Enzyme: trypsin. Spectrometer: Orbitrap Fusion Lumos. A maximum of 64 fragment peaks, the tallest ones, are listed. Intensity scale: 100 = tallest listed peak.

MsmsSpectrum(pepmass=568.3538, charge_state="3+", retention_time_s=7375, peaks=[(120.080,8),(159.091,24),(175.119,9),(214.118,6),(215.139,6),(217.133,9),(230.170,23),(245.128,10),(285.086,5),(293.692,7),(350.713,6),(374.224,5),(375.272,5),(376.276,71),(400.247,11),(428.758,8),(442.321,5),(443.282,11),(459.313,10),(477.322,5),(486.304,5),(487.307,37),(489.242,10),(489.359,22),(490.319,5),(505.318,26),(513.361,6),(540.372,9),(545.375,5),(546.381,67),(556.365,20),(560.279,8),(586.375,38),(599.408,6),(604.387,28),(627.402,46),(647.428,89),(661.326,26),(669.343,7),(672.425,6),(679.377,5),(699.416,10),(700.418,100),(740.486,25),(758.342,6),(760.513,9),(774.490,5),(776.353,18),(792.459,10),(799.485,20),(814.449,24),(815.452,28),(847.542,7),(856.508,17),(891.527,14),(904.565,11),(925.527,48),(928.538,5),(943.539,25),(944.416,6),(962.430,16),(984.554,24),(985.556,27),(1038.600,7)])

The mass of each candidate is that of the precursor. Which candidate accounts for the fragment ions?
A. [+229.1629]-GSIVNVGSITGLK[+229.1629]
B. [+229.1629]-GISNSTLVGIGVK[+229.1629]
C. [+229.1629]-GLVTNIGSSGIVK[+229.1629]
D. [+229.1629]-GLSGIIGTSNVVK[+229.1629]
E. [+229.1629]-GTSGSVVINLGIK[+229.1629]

A ([+229.1629]-GSIVNVGSITGLK[+229.1629]). Matching b and y ions: 14 for A, 2 for B, 1 for C, 2 for D and 4 for E.

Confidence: near certain, 99%
Peak identities: 214.118 internal-VN | 215.139 internal-IT | 230.170 tag ion | 374.224 b2+ | 376.276 y1+ | 459.313 a3+ | 487.307 b3+ | 489.359 y2+ | 546.381 y3+ | 586.375 b4+ | 647.428 y4+ | 672.425 a5+ | 700.418 b5+ | 760.513 y5+ | 799.485 b6+ | 847.542 y6+ | 856.508 b7+ | 904.565 y7+ | 925.527 b8-H2O+ | 943.539 b8+